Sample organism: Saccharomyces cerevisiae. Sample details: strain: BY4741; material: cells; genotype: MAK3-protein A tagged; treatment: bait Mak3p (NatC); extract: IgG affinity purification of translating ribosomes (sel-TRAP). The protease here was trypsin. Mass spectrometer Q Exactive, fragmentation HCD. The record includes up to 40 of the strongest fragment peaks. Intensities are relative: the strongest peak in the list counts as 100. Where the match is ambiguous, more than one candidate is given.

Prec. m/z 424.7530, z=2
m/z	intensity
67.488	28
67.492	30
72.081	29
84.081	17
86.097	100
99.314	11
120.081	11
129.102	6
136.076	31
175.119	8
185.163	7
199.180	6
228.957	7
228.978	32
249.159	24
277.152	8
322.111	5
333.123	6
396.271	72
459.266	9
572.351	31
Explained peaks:
y1: 175.12
y4: 459.27
y5: 572.35
b2: 277.15
a2: 249.16
L/I immonium: 86.10
Y immonium: 136.08
Top candidate: IYLNLGR (0.85)
Formula: C39H65N11O10 | Share of listed intensity explained: 44% | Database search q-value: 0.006 | Organism: Saccharomyces cerevisiae | Observed mass: 847.491 Da